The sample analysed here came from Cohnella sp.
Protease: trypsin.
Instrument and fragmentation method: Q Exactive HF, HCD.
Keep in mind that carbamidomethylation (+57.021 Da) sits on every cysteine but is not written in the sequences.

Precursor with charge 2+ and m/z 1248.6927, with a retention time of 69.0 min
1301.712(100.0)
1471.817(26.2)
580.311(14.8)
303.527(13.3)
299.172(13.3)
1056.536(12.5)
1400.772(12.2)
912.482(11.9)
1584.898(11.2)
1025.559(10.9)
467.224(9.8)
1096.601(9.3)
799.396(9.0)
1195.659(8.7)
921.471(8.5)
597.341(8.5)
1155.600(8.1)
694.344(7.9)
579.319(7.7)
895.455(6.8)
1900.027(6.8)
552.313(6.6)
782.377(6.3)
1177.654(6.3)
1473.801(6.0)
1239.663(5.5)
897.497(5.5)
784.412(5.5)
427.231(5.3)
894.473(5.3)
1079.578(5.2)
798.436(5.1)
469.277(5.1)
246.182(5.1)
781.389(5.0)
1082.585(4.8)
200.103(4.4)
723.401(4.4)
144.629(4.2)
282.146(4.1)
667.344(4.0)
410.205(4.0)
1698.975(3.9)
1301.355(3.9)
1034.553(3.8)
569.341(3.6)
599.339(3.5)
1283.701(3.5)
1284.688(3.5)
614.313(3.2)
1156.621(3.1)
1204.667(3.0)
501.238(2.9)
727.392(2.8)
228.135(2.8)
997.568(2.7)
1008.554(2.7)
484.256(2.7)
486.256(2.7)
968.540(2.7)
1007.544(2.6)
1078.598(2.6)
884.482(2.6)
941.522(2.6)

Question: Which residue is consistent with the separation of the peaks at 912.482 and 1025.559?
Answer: The residue mass of leucine or isoleucine (L/I) is 113.084, which matches the gap of 113.077.

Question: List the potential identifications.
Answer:
#1 QAVQGISDLIAVPGLINLDFADVK: 0.99

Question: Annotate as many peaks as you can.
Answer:
- y12, 1301.712
- y14, 1471.817
- b6-NH3, 580.311
- b3, 299.172
- y13, 1400.772
- b9, 912.482
- y15, 1584.898
- b10, 1025.559
- b5-NH3, 467.224
- b11, 1096.601
- b8, 799.396
- b12, 1195.659
- y8, 921.471
- b6, 597.341
- y6, 694.344
- y5, 579.319
- b9-NH3, 895.455
- y18, 1900.027
- b8-NH3, 782.377
- b12-H2O, 1177.654
- b4, 427.231
- b9-H2O, 894.473
- b11-NH3, 1079.578
- y2, 246.182
- b8-H2O, 781.389
- b2, 200.103
- b3-NH3, 282.146
- b7-NH3, 667.344
- b4-NH3, 410.205
- y9, 1034.553
- a6, 569.341
- y12-H2O, 1283.701
- y12-NH3, 1284.688
- y11, 1204.667
- int VQ, 228.135
- a10, 997.568
- b10-H2O iso1, 1008.554
- b5, 484.256
- b10-H2O, 1007.544
- b11-H2O, 1078.598
- a9, 884.482
- y18-H2O(2+), 941.522

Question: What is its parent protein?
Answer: Cell division protein FtsZ (ftsZ, A0A3D9IQY0, Cohnella phaseoli), residues 192 to 215 (not unique: other genes encoding it, 1).

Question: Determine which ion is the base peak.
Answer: For m/z 1301.712, the assignment is y12: the last 12 residues (PGLINLDFADVK), charge 1+.